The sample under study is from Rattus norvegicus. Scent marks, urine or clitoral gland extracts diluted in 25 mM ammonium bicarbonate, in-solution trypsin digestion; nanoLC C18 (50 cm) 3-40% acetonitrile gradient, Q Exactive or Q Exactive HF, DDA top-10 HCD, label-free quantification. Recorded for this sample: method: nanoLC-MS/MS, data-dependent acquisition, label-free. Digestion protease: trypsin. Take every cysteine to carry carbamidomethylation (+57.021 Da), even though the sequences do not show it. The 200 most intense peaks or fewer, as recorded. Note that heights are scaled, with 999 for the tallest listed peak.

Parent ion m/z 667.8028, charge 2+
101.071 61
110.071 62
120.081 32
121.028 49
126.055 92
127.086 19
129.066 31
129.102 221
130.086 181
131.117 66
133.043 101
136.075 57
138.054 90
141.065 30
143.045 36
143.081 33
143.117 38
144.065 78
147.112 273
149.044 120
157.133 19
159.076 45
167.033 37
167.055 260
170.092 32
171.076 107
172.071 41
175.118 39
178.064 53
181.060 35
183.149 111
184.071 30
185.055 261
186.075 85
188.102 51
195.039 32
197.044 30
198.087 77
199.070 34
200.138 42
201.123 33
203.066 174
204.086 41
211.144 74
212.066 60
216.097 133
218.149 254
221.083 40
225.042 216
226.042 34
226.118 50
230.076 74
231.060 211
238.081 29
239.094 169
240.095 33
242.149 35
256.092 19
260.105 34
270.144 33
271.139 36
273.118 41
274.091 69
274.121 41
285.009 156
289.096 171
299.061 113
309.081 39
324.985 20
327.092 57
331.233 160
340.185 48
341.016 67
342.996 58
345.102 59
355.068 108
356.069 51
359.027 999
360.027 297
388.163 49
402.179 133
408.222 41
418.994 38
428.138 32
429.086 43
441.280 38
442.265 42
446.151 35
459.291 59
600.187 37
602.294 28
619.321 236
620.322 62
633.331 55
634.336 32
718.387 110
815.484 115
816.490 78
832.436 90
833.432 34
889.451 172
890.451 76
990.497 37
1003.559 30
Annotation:
| m/z | ion |
|---|---|
| 147.11 | y1 |
| 218.15 | y2 |
| 331.23 | y3 |
| 459.29 | y4 |
| 619.32 | y5 |
| 718.39 | y6 |
| 832.44 | y7 |
| 889.45 | y8 |
| 990.50 | y9 |
| 231.06 | b2 |
| 345.10 | b3 |
| 446.15 | b4 |
| 129.10 | y1-H2O |
| 130.09 | y1-NH3 |
| 200.14 | y2-H2O |
| 201.12 | y2-NH3 |
| 441.28 | y4-H2O |
| 442.27 | y4-NH3 |
| 602.29 | y5-NH3 |
| 327.09 | b3-H2O |
| 428.14 | b4-H2O |
| 600.19 | b6-NH3 |
| 203.07 | a2 |
| 271.14 | internal-GNV |
| 273.12 | internal-NTG |
| 388.16 | internal-VCQ |
| 402.18 | internal-CQL |
| 101.07 | Q immonium |
| 133.04 | C(cam) immonium |
| 620.32 | y5 iso1 |
| 833.43 | y7 iso1 |
| 890.45 | y8 iso1 |
First choice: DDNTGNVCQLAK
Match probability: 0.99
Could also be: none found
Modifications: only the fixed ones
Mass error: -1.6 ppm
Explained intensity: 35%
Bonds covered: 10 of 11
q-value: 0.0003
Protein match: Meprin A subunit alpha (Mep1a, Q64230)
Location: 366-377
Protein's organism: Rattus norvegicus
Order not shown by the fragments: none